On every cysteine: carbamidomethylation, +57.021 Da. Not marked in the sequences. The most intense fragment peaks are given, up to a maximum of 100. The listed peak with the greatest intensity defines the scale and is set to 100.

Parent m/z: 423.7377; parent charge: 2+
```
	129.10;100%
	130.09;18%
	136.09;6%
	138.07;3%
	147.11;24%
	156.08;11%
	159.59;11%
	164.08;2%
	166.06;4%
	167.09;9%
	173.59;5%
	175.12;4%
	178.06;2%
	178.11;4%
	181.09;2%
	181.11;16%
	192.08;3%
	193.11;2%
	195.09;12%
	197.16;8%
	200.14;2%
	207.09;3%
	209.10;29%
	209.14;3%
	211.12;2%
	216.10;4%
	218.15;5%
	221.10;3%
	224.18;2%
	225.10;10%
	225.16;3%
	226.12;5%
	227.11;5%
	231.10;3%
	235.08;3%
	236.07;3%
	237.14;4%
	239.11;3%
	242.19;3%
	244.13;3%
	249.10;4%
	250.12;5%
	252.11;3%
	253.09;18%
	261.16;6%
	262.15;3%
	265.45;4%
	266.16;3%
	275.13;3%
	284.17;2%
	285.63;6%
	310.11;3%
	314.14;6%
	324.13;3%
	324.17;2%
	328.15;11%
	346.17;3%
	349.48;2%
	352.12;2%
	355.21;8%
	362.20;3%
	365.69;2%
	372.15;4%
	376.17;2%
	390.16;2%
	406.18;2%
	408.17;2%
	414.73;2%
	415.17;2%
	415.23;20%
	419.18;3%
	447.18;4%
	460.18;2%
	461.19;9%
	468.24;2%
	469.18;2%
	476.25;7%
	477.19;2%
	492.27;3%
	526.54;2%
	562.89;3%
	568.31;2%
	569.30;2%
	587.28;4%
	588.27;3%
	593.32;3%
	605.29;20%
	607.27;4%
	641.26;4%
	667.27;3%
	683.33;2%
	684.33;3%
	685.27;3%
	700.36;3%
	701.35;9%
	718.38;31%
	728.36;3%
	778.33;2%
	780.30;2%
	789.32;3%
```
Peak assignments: 129.10 y1-H2O, 718.38 y6, 147.11 y1, 605.29 y5, 415.23 parent-NH3^2, 130.09 y1-NH3, 701.35 y6-NH3, 476.25 y4, 261.16 y2, 587.28 y5-H2O, 244.13 y2-NH3, 362.20 y3, 242.19 b2, 700.36 b6, 225.16 b2-NH3, 414.73 parent-H2O^2, 224.18 b2-H2O, 468.24 b4-NH3, 569.30 b5-NH3, 568.31 b5-H2O
Hits:
* KLENTNK | 99%
PTMs: none; Molecular formula: C35H63N11O13; Share of listed intensity explained: 42%; Bonds covered: 6 of 6; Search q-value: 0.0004; Precursor neutral mass: 845.461 Da; Order taken from the database: none

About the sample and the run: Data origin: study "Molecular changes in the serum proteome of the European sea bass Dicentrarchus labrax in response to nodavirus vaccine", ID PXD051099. Biological source: Dicentrarchus labrax. Sample details: material: blood serum. Proteolysis was carried out with trypsin. Instrument | Orbitrap Exploris 480.